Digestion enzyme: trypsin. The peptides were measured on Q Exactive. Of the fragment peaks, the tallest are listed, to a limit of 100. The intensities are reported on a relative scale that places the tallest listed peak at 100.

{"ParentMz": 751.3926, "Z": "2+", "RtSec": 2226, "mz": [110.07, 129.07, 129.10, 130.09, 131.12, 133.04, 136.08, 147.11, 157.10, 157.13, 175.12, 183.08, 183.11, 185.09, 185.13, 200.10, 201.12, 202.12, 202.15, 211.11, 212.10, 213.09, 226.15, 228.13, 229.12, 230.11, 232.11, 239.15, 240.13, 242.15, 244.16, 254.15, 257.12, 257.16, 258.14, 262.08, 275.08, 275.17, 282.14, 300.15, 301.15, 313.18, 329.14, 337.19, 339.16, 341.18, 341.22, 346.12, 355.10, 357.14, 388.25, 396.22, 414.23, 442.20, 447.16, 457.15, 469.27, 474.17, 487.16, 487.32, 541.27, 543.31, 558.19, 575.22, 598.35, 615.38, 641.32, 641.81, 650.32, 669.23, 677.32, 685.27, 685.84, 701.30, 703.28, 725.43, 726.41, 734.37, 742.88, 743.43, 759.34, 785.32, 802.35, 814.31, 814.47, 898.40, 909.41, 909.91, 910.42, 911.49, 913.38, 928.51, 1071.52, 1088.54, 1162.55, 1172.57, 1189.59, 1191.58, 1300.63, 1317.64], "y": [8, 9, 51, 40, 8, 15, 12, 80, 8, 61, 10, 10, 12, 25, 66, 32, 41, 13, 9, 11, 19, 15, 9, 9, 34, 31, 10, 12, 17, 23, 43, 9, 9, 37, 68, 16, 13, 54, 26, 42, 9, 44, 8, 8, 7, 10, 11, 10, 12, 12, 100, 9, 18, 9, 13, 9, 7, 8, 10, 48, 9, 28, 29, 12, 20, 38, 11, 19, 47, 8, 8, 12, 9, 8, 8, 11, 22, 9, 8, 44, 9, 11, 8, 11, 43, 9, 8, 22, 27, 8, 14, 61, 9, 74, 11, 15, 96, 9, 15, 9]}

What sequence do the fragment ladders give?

Precursor m/z 751.3926 at 2+ works out to 1500.771 Da neutral mass.

y ions in order from the C-terminus, measured from water plus a proton (19.018):
y1 147.11: +128.09 = K
y2 275.17: +128.06 = Q
y3 388.25: +113.08 = L/I
y4 487.32: +99.07 = V
y5 615.38: +128.06 = Q
y6 743.43: +128.05 = Q
y7 814.47: +71.04 = A
y8 928.51: +114.04 = N
y9 1088.54: +160.03 = C(+57.02)
y10 1189.59: +101.05 = T
y11 1317.64: +128.05 = Q
The whole peptide (MH+) lies 184.14 above the last y ion, matching tentatively A + L/I, order unknown

From a start of one proton (1.007), the b ions read from the N-terminal end:
b2 185.13: +184.12 = tentatively A + L/I, order unknown
b3 313.18: +128.05 = Q
b4 414.23: +101.05 = T
b 759.34: +345.11 = a gap of unknown composition

Sequence with mass gaps: <gap 184.12>QTC(+57.02)NAQQVLQK. Each L may be isoleucine.

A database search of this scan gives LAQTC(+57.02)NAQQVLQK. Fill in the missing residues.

184.12 = LA (calculated 184.121)
The peptide's calculated mass is 1500.772 Da.

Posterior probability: 99%
Fragment assignments:
| m/z | ion |
|---|---|
| 147.11 | y1 |
| 275.17 | y2 |
| 388.25 | y3 |
| 487.32 | y4 |
| 615.38 | y5 |
| 743.43 | y6 |
| 814.47 | y7 |
| 928.51 | y8 |
| 1088.54 | y9 |
| 1189.59 | y10 |
| 1317.64 | y11 |
| 185.13 | b2 |
| 313.18 | b3 |
| 414.23 | b4 |
| 759.34 | b7 |
| 129.10 | y1-H2O |
| 130.09 | y1-NH3 |
| 257.16 | y2-H2O |
| 258.14 | y2-NH3 |
| 598.35 | y5-NH3 |
| 726.41 | y6-NH3 |
| 911.49 | y8-NH3 |
| 1071.52 | y9-NH3 |
| 1172.57 | y10-NH3 |
| 1300.63 | y11-NH3 |
| 650.32 | y11-H2O^2 |
| 685.84 | y12-H2O^2 |
| 396.22 | b4-H2O |
| 157.13 | a2 |
| 742.88 | p-NH3^2 |
| 200.10 | AQ internal |
| 202.12 | QT-CO internal |
| 212.10 | QT-H2O internal |
| 228.13 | QV internal |
| 230.11 | QT internal |
| 242.15 | LQ internal |
| 257.12 | QQ internal |
| 262.08 | TC(+57.02) internal |
| 275.08 | C(+57.02)N internal |
| 301.15 | AQT internal |
| 341.22 | QVL internal |
| 346.12 | C(+57.02)NA internal |
| 442.20 | NAQQ internal |
| 447.16 | TC(+57.02)NA internal |
| 469.27 | QQVL internal |
| 474.17 | C(+57.02)NAQ internal |
| 133.04 | imm. C(cam) |